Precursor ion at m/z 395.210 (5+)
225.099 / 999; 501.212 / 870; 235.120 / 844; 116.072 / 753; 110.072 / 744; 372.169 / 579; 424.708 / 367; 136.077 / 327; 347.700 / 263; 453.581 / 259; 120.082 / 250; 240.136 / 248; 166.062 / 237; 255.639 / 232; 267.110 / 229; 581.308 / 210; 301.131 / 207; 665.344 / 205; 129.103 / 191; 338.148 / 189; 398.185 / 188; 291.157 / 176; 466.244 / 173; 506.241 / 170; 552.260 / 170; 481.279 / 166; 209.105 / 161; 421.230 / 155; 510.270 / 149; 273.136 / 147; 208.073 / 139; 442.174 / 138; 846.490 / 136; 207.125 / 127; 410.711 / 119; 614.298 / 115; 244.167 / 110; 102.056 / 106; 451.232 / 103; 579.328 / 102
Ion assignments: [(116.072, "y1 +P"), (244.167, "y2 +K"), (510.270, "y4 +HQ[Deamidated]"), (255.639, "y4^2"), (581.308, "y5 +A"), (291.157, "y5^2"), (347.700, "y6^2 +L"), (481.279, "y9^2 +PGL"), (421.230, "y11^3 +HY"), (453.581, "y12^3 +P"), (225.099, "b2 +SH"), (372.169, "b3 +F"), (501.212, "b4 +E"), (614.298, "b5 +L"), (424.708, "b7^2 +PH"), (506.241, "b8^2 +Y"), (207.125, "internal PH-CO"), (209.105, "internal AH"), (235.120, "internal PH"), (267.110, "internal HQ[Deamidated]"), (273.136, "internal HY-CO"), (301.131, "internal HY"), (338.148, "internal AHQ[Deamidated]"), (398.185, "internal PHY"), (451.232, "internal LAHQ[Deamidated]"), (466.244, "internal AHQ[Deamidated]K"), (552.260, "internal PHYPG"), (665.344, "internal PHYPGL"), (102.056, "Imm-E"), (110.072, "Imm-H"), (120.082, "Imm-F"), (136.077, "Imm-Y")]
Interpretation: SHFELPHYPGLLAHQ[Deamidated]KP
Estimated probability: 99%
Other contenders: none
PTMs: deamidation on Q15; Elemental formula: C93H134N24O24; Matched intensity: 88%; Source protein: Mucin-7 (MUC7, Q8TAX7)

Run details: Source organism: Homo sapiens. Recorded for this sample: material: saliva; clinical group: healthy; fraction: 8. Fragmentation was carried out by HCD.